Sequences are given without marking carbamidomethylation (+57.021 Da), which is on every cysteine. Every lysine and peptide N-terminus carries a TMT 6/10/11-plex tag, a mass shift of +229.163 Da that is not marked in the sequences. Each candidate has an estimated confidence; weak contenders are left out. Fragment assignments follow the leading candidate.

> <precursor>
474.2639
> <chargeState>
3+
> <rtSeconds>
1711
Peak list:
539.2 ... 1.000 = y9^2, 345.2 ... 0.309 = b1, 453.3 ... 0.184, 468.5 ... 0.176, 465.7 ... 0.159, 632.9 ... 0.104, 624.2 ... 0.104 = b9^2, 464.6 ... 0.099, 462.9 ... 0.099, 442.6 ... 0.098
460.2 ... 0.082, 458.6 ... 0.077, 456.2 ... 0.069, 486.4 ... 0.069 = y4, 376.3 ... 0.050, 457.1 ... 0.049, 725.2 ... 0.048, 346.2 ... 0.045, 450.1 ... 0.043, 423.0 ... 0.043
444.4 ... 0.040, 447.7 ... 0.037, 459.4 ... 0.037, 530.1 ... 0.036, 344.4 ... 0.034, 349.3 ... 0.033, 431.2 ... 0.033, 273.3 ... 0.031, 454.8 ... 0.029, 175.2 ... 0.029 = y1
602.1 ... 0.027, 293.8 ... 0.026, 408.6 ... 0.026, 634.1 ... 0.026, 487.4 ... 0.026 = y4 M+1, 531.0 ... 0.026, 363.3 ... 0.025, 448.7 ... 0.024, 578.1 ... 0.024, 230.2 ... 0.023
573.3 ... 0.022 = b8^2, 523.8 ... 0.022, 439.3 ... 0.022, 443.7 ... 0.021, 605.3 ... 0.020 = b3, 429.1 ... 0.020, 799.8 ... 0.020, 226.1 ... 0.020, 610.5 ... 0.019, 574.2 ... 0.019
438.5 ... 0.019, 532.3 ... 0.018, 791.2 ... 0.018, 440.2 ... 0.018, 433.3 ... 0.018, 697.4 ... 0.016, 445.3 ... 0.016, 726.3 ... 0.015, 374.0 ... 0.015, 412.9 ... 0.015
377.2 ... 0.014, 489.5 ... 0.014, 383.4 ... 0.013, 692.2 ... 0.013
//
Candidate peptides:
1. DPYSSRPLTR: 95%
PTMs: only the fixed ones
Intensity explained: 40%
Cleavages seen: 5 of 9
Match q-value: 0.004
From protein: Procollagen galactosyltransferase 2 (COLGALT2, Q8IYK4)
Location: 399-408
Stretches of unproven order: P2-Y3, S4-R6, P7-L8

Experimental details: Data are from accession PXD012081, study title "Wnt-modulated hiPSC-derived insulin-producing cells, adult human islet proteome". Derived from Homo sapiens. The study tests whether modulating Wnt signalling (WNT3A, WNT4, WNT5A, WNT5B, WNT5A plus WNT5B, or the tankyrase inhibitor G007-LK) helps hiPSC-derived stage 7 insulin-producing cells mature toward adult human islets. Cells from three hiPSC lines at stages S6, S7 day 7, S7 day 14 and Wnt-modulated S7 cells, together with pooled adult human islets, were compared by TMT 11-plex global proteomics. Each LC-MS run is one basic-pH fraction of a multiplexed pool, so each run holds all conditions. The sample: run type: fraction series; material: hiPSC-derived pancreatic endocrine cells and adult pancreatic islets (mixed in TMT pool); extract: basic pH reversed-phase peptide fraction. Protease: trypsin. Acquisition details: instrument Orbitrap Fusion, fragmentation CID. Expect fragment mass errors of up to 0.5 m/z.